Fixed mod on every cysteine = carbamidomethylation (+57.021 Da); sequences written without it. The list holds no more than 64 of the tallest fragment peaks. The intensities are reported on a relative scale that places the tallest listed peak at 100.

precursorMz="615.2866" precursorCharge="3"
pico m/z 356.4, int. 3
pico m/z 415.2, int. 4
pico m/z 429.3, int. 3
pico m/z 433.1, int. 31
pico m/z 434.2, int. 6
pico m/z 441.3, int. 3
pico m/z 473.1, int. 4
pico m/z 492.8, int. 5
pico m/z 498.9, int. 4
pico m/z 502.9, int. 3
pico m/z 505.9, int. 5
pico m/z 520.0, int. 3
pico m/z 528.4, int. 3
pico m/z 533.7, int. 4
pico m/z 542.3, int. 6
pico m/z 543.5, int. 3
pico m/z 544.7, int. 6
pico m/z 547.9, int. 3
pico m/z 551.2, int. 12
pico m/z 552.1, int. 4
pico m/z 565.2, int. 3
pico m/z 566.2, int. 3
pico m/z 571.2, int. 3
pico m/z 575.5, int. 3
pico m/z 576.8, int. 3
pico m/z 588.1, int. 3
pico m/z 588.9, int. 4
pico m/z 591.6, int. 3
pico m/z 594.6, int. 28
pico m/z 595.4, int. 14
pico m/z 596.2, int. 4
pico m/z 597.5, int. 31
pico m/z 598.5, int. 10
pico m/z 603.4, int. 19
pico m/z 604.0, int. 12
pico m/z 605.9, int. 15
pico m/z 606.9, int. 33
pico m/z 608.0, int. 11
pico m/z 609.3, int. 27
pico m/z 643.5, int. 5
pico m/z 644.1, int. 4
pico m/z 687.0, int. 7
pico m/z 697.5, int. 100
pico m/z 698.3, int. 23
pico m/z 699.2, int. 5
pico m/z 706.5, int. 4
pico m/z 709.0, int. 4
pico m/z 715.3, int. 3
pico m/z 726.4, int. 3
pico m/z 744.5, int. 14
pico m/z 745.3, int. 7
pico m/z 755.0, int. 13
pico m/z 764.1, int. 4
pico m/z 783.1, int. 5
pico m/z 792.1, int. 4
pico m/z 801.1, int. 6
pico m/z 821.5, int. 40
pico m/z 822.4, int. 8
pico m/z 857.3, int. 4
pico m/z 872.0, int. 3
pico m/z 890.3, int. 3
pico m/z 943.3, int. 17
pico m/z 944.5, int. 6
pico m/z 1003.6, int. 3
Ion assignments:
mz,ion
551.2,y10(2+)
643.5,y12(2+) +AL
744.5,y14(2+) +DS
594.6,b12(2+)
609.3,prec-H2O(3+)
Rank 1: QDIDSALSEGTAHQESR (highly likely, 90%)
Calculated mass: 1842.8344 Da | Share of listed intensity explained: 13% | Bond coverage: 4 of 16 | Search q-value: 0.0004 | Species: Ceratopteris richardii | Observed mass: 1842.838 Da

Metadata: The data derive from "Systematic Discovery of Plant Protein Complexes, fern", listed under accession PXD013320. Species sampled: Ceratopteris richardii. Digested with trypsin. The measurements were made on Orbitrap Fusion. Fragment masses are of low resolution, good to about 0.5 m/z.